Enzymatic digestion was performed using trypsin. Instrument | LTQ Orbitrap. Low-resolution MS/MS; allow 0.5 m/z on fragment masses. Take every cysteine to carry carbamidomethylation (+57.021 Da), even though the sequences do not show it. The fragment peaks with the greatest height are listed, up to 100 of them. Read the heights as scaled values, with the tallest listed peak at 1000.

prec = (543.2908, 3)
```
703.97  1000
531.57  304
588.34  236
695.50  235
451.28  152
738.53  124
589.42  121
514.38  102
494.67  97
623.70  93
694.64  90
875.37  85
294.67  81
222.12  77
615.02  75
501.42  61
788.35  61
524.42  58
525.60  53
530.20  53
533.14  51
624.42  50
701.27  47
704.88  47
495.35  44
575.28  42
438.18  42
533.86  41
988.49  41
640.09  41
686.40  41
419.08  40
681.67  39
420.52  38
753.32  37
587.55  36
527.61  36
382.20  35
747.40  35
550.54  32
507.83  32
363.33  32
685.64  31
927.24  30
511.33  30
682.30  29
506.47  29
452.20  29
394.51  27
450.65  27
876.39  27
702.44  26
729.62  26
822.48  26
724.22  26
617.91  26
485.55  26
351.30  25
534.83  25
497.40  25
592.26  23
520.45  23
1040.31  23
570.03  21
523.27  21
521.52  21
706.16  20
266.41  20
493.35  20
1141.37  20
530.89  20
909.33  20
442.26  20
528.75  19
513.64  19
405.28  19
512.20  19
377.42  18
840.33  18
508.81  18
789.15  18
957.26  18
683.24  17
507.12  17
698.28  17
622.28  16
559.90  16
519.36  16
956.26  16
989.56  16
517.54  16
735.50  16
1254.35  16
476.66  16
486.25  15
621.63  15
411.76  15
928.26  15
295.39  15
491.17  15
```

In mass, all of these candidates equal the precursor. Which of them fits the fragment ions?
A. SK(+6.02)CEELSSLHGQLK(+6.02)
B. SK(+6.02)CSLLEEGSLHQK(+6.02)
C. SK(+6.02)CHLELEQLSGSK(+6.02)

A - SK(+6.02)CEELSSLHGQLK(+6.02).

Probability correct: 99%
Explained peaks:
b2 222.12
y5++ 294.67
b3 382.20
y8++ 438.18
y4 451.28
y4 13C 452.20
y9++ 494.67
y13+++ 514.38
y5 588.34
b11++ 617.91
y11++ 623.70
b5 640.09
y12-H2O++ 694.64
y6 701.27
y6 13C 702.44
y12++ 703.97
b13++ 738.53
b6 753.32
y7 788.35
y8 875.37
y8 13C 876.39
b8 927.24
b8 13C 928.26
y9 988.49
y9 13C 989.56
b9 1040.31